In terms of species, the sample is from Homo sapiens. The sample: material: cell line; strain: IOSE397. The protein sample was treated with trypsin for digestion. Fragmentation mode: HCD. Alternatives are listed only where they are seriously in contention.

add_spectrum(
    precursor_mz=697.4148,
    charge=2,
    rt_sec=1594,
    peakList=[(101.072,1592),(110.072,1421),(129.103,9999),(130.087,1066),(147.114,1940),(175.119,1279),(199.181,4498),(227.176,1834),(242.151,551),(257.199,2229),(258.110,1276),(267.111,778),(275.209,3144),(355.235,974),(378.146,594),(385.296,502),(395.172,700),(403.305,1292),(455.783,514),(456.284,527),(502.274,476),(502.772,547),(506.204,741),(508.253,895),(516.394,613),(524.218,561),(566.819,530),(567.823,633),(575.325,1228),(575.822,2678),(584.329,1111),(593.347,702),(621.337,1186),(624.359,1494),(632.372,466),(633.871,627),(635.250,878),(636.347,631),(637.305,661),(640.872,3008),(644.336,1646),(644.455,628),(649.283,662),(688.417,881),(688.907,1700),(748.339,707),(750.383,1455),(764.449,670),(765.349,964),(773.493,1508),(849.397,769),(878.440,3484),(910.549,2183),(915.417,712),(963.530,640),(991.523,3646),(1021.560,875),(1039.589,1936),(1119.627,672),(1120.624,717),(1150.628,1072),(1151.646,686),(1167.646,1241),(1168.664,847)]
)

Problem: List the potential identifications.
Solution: ILQEHEQIKKK
Estimated confidence: 99%

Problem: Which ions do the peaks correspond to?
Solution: 129.103 = y1-H2O, 199.181 = a2, 991.523 = b8, 878.440 = b7, 275.209 = y2, 640.872 = y10 2+, 575.822 = y9-NH3 2+, 257.199 = y2-H2O, 910.549 = y7, 147.114 = y1, 1039.589 = y8, 227.176 = b2, 688.907 = p-NH3 2+, 101.072 = Imm-Q, 773.493 = y6, 624.359 = b10 2+, 750.383 = b6, 110.072 = Imm-H, 403.305 = y3, 258.110 = internal QE, 1167.646 = y9, 575.325 = y9-H2O 2+, 621.337 = b5, 584.329 = y9 2+, 1150.628 = y9-NH3, 130.087 = y1-NH3, 355.235 = b3, 508.253 = internal LQEH, 688.417 = p-H2O 2+, 267.111 = internal EH, 1120.624 = b9 13C, 593.347 = a5, 395.172 = internal QEH, 1119.627 = b9, 963.530 = a8, 644.455 = y5, 516.394 = y4, 242.151 = internal LQ, 456.284 = y7 2+ 13C, 455.783 = y7 2+, 385.296 = y3-H2O

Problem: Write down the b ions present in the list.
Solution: b2, b3, b5, b6, b7, b8, b9 and b10.

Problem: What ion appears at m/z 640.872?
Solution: Peak at m/z 640.872, assigned y10 2+: the last 10 residues (LQEHEQIKKK), charge 2+.

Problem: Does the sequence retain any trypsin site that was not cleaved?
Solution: 2 found, after K9 and K10.

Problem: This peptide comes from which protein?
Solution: Eukaryotic translation initiation factor 3 subunit A (EIF3A, Q14152), residues 624 to 634.